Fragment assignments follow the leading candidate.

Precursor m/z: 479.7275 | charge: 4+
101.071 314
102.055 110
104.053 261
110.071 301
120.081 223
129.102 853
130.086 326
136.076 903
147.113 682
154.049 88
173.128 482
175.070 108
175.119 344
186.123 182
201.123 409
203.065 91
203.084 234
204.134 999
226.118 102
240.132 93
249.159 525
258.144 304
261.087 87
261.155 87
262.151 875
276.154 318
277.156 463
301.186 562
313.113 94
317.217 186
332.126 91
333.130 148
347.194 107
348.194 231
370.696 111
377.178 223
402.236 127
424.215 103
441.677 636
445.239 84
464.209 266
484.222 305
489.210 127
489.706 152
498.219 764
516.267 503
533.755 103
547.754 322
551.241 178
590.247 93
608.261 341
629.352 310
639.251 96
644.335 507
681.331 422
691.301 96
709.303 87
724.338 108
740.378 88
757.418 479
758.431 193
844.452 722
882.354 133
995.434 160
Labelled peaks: y1 at 175.12, y2 at 262.15, y3 at 377.18, y4 at 464.21, y5 at 551.24, y6 at 608.26, y7 at 709.30, b7 at 882.35, b7(2+) at 441.68, b8 at 995.43, b8(2+) at 498.22, b9(2+) at 547.75, y6-H2O at 590.25, y7-H2O at 691.30, b2-NH3 at 261.09, b8-H2O(2+) at 489.21, b8-NH3(2+) at 489.71, immonium Q at 101.07, immonium H at 110.07, immonium Y at 136.08
Putative peptide: YNHSHDQLVLTGSSDSR, probability 0.99
Formula: C79H122N26O30
Monoisotopic mass: 1914.8820 Da
Intensity explained: 34%
Observed mass: 1914.881 Da
Residues the ladder does not order: Y1-Q7
Probable second peptide in the scan: ISINQTPGK (2+), giving y1 at 147.11, b2 at 201.12, y2 at 204.13, y3 at 301.19, y4 at 402.24, y6 at 644.34, y7 at 757.42, y8 at 844.45

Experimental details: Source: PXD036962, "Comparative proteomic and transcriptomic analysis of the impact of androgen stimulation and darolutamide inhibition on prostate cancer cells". The analysed material came from Homo sapiens. The sample: strain: VCaP; material: prostate cancer cell line. Digestion: trypsin. Spectra from Q Exactive Plus, fragmentation method HCD.